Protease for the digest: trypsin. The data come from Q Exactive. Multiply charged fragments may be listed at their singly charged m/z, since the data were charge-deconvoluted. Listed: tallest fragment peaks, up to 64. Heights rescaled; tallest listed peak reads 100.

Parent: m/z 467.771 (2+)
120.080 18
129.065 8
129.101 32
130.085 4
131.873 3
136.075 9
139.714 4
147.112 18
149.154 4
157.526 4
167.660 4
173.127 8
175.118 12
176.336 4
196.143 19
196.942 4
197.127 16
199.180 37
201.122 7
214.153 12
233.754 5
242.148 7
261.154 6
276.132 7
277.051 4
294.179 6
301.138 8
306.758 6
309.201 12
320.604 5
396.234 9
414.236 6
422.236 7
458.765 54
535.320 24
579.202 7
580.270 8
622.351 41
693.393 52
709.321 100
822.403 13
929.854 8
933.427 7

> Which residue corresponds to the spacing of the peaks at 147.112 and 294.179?
The two peaks differ by 147.067; this matches phenylalanine (F), residue mass 147.068.

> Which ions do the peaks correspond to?
  147.112 y1 +K
  294.179 y2 +F
  422.236 y3 +Q
  535.320 y4 +I
  622.351 y5 +S
  693.393 y6 +A
  242.148 b2 +QI
  129.101 y1-H2O
  130.085 y1-NH3
  214.153 a2
  458.765 precursor-H2O++
  120.080 Imm-F

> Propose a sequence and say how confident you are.
QIASIQFK
Est. probability: 0.99

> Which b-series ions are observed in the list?
b2.